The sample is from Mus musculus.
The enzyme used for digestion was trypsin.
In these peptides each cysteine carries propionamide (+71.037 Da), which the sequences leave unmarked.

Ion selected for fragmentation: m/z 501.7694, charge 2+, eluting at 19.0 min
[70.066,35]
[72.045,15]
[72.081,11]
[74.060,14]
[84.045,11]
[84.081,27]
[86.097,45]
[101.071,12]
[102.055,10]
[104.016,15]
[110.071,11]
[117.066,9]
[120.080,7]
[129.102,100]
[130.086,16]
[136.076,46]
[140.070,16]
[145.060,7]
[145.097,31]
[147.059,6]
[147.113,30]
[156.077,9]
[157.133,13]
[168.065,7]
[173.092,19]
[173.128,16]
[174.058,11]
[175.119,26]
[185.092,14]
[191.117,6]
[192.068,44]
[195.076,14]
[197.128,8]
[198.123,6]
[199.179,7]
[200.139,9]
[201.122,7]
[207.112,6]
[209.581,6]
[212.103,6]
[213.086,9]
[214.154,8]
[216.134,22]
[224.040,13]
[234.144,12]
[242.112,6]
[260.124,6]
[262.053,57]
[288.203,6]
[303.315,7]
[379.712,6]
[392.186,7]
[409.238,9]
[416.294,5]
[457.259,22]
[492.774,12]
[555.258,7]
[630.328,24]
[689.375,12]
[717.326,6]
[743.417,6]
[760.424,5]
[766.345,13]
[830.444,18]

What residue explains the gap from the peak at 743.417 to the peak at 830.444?
Spacing 87.027 -> serine (S), residue mass 87.032.

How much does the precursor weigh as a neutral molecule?
1001.524 Da, i.e. (m/z − 1.00728) × 2.

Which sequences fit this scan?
{"TASINQNVR": "99%"}

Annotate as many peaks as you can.
72.081 -> imm V, 74.060 -> a1, 84.045 -> imm Q-NH3, 86.097 -> imm L/I, 101.071 -> imm Q, 145.097 -> a2, 173.092 -> b2, 175.119 -> y1, 242.112 -> b3-H2O, 260.124 -> b3, 630.328 -> y5, 743.417 -> y6, 830.444 -> y7

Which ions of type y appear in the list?
y1, y5, y6 and y7.

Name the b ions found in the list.
b2 and b3.